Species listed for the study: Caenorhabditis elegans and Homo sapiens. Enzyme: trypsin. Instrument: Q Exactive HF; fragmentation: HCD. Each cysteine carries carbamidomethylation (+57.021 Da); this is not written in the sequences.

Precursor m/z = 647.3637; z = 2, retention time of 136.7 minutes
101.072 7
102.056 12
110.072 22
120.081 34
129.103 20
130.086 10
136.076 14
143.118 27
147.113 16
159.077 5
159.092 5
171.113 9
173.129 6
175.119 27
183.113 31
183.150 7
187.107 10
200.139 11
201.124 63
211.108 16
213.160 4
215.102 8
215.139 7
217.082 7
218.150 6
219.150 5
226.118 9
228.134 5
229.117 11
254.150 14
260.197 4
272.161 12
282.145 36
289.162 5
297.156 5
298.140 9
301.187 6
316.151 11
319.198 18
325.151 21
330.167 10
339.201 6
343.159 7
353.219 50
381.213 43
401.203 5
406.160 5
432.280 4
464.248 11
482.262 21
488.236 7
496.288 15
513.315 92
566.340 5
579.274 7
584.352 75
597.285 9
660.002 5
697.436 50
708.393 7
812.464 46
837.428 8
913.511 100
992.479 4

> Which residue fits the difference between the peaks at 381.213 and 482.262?
Subtraction gives 101.049, which matches the residue mass of threonine (T) (101.048).

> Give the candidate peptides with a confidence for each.
- (-17.03)-QVAVTDIAPGALR - confident, 99%

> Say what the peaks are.
- 175.12: y1 +R
- 513.32: y5
- 584.35: y6 +A
- 697.44: y7 +I
- 812.46: y8 +D
- 913.51: y9 +T
- 211.11: b2 +(-17.03)-QV
- 282.15: b3 +A
- 381.21: b4 +V
- 482.26: b5 +T
- 597.29: b6 +D
- 496.29: y5-NH3
- 464.25: b5-H2O
- 579.27: b6-H2O
- 183.11: a2
- 254.15: a3
- 353.22: a4
- 143.12: int. VA-CO
- 171.11: int. VA
- 173.13: int. VT-CO
- 201.12: int. VT
- 217.08: int. TD
- 226.12: int. APG
- 229.12: int. DI
- 272.16: int. AVT
- 297.16: int. APGA
- 298.14: int. VTD-H2O
- 316.15: int. VTD
- 330.17: int. TDI
- 339.20: int. IAPG
- 401.20: int. TDIA
- 101.07: imm(Q)

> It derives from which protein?
Staphylococcal nuclease domain-containing protein 1 (tsn-1, Q19328, Caenorhabditis elegans), residues 694 to 706.

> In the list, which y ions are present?
y1, y5, y6, y7, y8 and y9.

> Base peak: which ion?
The m/z 913.511 peak is y9, meaning the last 9 residues (TDIAPGALR), charge 1+.